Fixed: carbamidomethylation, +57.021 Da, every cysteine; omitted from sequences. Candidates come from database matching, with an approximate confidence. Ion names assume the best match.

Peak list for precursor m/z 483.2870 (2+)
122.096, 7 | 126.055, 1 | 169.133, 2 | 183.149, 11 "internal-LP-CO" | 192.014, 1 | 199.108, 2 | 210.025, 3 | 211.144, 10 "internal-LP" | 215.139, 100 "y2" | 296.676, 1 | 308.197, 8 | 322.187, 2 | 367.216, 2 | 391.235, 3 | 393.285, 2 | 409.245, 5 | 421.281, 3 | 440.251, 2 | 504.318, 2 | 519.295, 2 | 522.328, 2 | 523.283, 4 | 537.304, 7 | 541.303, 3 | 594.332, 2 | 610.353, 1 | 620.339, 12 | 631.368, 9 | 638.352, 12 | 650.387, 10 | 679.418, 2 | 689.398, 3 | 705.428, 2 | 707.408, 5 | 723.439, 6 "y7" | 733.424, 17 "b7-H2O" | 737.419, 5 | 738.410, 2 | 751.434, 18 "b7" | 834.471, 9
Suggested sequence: EIQILPGPV (confidence 0.70); alternatively something else (confidence 0.30)
Measured neutral mass: 964.559 Da

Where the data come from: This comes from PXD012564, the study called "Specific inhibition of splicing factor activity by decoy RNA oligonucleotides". The sample was obtained from Homo sapiens. Conditions of this sample: strain: HEK293; material: nuclear extract; extract: biotinylated RNA oligonucleotide pull-down. Proteolysis was carried out with trypsin. The instrument used was Q Exactive. The software merged each recognised isotope cluster into one peak at charge 1.